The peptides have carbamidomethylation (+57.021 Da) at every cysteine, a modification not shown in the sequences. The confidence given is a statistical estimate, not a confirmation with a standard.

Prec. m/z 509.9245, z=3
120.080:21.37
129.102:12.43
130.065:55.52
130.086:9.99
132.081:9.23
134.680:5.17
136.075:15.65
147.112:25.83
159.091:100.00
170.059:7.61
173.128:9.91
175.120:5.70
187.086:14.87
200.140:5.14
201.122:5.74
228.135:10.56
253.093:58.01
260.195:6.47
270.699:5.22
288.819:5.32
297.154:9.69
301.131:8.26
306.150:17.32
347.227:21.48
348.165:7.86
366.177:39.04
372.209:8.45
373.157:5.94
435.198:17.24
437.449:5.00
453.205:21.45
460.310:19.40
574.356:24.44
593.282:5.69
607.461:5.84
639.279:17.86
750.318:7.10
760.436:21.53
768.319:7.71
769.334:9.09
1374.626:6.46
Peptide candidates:
* DHLSWEWNLSIK [very strong, 99%]
Mods: none
Intensity explained: 68%
Organism: Homo sapiens
Observed mass: 1526.752 Da
Cleavage: one end was not made by the enzyme
Order not fixed by the main ion series: D1-H2
Peaks accounted for:
129.102  y1-H2O
130.086  y1-NH3
147.112  y1
159.091  W immonium
173.128  internal LS-CO
200.140  internal NL-CO
201.122  internal LS
228.135  internal NL
253.093  b2
260.195  y2
347.227  y3
348.165  b3-H2O
366.177  b3
372.209  y6-NH3(2+)
435.198  b4-H2O
453.205  b4
460.310  y4
574.356  y5
639.279  b5
750.318  b6-H2O
760.436  y6
768.319  b6

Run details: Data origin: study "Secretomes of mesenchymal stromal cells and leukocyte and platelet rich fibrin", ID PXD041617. Material from Homo sapiens was analysed. Experimental condition: material: L-PRF conditioned medium; extract: conditioned medium, 3 kDa ultrafiltration. Proteolysis: trypsin. Note that the data were acquired on LTQ Orbitrap Elite with HCD fragmentation.